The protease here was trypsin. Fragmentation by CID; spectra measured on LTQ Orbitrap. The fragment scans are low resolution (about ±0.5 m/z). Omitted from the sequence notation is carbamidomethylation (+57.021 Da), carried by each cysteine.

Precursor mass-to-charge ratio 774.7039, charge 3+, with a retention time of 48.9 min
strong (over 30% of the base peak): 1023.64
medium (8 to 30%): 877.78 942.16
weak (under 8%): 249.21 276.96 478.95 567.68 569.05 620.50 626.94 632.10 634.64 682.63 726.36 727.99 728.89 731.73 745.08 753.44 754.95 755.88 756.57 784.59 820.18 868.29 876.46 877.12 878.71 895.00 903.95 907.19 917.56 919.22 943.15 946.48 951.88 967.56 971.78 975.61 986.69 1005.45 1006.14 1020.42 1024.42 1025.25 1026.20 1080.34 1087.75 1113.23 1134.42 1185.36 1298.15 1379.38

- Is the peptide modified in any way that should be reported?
  None to report.

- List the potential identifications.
  * YIYEDAITTDIPFHFDSFK [0.99]

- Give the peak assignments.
  682.63 = y17^3, 727.99 = y12^2, 877.78 = y15^2, 942.16 = y16^2, 971.78 = b16^2, 1023.64 = y17^2, 1185.36 = b10